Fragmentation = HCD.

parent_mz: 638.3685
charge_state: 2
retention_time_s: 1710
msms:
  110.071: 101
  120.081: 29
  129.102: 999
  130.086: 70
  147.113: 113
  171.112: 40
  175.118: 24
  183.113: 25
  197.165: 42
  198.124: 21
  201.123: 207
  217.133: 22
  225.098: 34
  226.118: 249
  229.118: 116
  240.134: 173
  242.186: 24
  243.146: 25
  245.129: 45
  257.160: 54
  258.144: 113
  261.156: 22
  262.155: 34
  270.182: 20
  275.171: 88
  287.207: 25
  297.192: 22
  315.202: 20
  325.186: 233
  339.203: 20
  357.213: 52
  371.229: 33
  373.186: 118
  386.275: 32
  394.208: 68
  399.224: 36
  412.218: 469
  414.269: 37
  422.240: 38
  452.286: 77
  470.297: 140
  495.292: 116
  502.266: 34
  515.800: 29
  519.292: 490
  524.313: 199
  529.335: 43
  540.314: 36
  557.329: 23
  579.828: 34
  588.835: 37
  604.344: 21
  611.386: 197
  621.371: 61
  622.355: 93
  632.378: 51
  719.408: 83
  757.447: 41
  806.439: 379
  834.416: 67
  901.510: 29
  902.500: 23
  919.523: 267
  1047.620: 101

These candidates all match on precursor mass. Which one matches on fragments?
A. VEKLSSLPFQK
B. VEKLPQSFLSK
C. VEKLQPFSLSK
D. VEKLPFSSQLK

The answer is VEKLSSLPFQK, option A. Matched b and y fragment ions: 16 for A, 9 for B, 9 for C and 9 for D.

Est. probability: 0.99
Ion assignments: [(120.081, "immonium F"), (129.102, "y_1-H2O"), (130.086, "y_1-NH3"), (147.113, "y_1"), (201.123, "a_2"), (217.133, "int(PF-CO)"), (229.118, "b_2"), (242.186, "int(KL)"), (245.129, "int(PF)"), (257.160, "y_2-H2O"), (258.144, "y_2-NH3"), (275.171, "y_2"), (339.203, "b_3-H2O"), (357.213, "b_3"), (371.229, "int(EKL)"), (373.186, "int(PFQ)"), (422.240, "y_3"), (452.286, "b_4-H2O"), (470.297, "b_4"), (502.266, "y_4-NH3"), (515.800, "y_9-NH3(2+)"), (519.292, "y_4"), (524.313, "y_9(2+)"), (529.335, "a_5"), (557.329, "b_5"), (579.828, "y_10-H2O(2+)"), (588.835, "y_10(2+)"), (632.378, "y_5"), (719.408, "y_6"), (757.447, "b_7"), (806.439, "y_7"), (901.510, "y_8-H2O"), (902.500, "y_8-NH3"), (919.523, "y_8"), (1047.620, "y_9")]